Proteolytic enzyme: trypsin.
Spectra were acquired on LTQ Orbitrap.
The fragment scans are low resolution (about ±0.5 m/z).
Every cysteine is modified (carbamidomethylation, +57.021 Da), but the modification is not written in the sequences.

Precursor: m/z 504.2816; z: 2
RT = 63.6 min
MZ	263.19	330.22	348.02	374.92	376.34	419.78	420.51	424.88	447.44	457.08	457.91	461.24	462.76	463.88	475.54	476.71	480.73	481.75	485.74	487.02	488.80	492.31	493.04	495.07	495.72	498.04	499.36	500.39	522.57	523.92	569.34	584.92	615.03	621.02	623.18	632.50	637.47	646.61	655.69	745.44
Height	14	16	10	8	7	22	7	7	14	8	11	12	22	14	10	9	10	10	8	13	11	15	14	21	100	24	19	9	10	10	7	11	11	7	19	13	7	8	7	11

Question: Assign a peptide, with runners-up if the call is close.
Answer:
  TLFVGNLPF - 0.95

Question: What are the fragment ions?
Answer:
y2 263.19
y3 376.34
b4 461.24
parent-18^2 495.72
b6 632.50
y6 646.61
b7 745.44

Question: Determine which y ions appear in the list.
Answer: y2, y3 and y6.

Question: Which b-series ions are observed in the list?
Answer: b4, b6 and b7.